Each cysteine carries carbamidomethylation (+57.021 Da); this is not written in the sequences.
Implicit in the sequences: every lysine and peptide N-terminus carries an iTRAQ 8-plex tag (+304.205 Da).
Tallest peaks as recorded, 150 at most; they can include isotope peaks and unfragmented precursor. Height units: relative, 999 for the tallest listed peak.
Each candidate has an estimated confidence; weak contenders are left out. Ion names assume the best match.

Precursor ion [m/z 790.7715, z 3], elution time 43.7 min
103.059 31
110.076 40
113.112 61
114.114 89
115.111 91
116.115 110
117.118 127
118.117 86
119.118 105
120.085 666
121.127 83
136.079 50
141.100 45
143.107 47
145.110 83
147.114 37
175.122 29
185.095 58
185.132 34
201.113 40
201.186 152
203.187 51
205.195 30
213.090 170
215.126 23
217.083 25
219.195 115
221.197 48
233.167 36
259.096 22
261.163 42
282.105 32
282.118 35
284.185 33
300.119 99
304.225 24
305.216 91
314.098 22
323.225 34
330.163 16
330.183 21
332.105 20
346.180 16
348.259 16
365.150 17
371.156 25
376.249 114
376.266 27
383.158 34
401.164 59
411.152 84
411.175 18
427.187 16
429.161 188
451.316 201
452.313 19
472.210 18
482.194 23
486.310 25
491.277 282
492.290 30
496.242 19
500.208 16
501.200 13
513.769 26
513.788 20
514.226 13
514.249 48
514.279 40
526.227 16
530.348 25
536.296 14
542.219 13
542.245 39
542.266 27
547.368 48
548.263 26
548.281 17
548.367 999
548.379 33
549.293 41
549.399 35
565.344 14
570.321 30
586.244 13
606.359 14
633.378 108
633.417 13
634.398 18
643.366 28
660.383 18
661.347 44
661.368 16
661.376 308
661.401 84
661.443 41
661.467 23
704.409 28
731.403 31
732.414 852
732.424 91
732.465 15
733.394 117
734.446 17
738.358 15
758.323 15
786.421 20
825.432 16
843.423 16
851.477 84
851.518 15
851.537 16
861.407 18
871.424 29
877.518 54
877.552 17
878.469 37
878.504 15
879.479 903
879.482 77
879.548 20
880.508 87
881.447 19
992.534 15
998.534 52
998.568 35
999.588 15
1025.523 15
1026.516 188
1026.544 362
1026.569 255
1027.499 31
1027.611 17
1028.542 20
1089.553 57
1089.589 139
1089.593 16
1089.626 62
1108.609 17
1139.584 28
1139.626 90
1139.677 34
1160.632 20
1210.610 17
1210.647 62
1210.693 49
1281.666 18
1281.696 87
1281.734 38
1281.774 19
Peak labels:
113.11 → tag reporter
114.11 → tag reporter
115.11 → tag reporter
116.12 → tag reporter
117.12 → tag reporter
118.12 → tag reporter
119.12 → tag reporter
282.11 → int PDS-H2O
300.12 → int PDS
314.10 → int DSE-H2O
330.16 → int SEI
332.11 → int DSE
348.26 → a_1
371.16 → int APDS
376.25 → b_1
429.16 → int PDSE
451.32 → y_1
491.28 → b_2
536.30 → y_7-H2O²⁺
542.25 → int PDSEI
548.37 → y_2
643.37 → b_4-H2O
661.38 → b_4
661.44 → y_3
732.42 → b_5
877.52 → y_5
879.48 → b_6
992.53 → y_6
1026.54 → b_7
1089.63 → y_7
1139.63 → b_8
1160.63 → y_8
1210.69 → b_9
1281.70 → b_10
Likeliest peptide: ADGIAFFIAAPDSEIPK
Probability correct: 0.99
Formula: C96[13C]14H172N24[15N]2O31
Error: -7.0 ppm
Bonds covered: 14 of 16
Precursor neutral mass: 2369.293 Da
Residues whose order the peaks leave open: G3-I4, S13-E14

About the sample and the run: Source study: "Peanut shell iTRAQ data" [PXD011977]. Sampled organism(s): Arachis hypogaea. Conditions of this sample: run type: fraction series; material: shell; extract: high-pH reversed-phase peptide fraction; itraq channels: mixed treatment conditions. The peptides come from proteins digested with trypsin. Instrument used: TripleTOF 5600.